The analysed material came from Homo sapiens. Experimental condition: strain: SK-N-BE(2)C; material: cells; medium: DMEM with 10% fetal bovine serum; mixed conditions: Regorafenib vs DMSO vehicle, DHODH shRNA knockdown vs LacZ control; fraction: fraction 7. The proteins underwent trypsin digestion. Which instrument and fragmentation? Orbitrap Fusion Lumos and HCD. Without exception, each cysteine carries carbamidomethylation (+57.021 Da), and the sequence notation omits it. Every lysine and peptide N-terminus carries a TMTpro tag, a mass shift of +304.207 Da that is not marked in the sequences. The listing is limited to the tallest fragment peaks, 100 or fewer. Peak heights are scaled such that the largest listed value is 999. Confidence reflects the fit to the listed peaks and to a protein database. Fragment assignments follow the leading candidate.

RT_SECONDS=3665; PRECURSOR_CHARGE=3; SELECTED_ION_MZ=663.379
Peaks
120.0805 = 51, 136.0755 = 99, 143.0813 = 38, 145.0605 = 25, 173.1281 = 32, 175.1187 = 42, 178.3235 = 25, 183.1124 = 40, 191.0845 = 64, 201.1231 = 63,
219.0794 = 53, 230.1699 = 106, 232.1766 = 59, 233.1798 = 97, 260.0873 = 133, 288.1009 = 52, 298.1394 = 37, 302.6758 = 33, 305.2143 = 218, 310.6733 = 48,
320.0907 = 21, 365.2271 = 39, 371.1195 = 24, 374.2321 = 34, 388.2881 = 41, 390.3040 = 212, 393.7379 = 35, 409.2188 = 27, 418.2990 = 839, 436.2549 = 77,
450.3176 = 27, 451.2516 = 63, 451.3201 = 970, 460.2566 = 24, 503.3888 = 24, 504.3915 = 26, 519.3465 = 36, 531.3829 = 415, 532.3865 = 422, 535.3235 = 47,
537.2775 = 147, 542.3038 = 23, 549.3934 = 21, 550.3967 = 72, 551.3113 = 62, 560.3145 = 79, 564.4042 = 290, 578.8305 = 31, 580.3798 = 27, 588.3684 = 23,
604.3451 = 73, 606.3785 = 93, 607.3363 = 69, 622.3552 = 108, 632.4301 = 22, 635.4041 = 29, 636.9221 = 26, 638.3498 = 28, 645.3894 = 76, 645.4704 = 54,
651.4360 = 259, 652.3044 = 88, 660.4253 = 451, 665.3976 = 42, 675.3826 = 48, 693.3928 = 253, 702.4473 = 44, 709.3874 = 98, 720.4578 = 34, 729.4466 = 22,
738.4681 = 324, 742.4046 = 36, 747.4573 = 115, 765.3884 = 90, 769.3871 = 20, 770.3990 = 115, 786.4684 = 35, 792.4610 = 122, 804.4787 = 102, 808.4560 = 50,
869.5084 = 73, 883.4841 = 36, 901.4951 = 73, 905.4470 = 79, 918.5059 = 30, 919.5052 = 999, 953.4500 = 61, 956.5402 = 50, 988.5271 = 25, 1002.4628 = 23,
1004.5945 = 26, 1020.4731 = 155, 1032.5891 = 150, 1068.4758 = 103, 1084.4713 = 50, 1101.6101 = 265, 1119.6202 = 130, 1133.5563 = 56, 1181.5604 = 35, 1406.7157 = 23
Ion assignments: 451.3201 is y1 +K, 564.4042 is y2 +I, 651.4360 is y3 +S, 738.4681 is y4 +S, 869.5084 is y5 +M, 956.5402 is y6 +S, 418.2990 is b1 +L, 531.3829 is b2 +L, 660.4253 is b3 +E, 747.4573 is b4 +S, 804.4787 is b5 +G, 919.5052 is b6 +D, 1032.5891 is b7 +L, 1119.6202 is b8 +S, 720.4578 is y4-18, 729.4466 is b4-18, 786.4684 is b5-18, 901.4951 is b6-18, 1101.6101 is b8-18, 1406.7157 is b11-18, 390.3040 is a1, 503.3888 is a2, 632.4301 is a3, 1004.5945 is a7, 145.0605 is internal SG, 173.1281 is internal LS-28, 183.1124 is internal LS-18, 191.0845 is internal SM-28, 201.1231 is internal LS, 219.0794 is internal SM, 260.0873 is internal SGD, 305.2143 is tag ion
ID: LLESGDLSMSSIK
Confidence: 0.99
Modifications: only the fixed ones; Share of listed intensity explained: 60%; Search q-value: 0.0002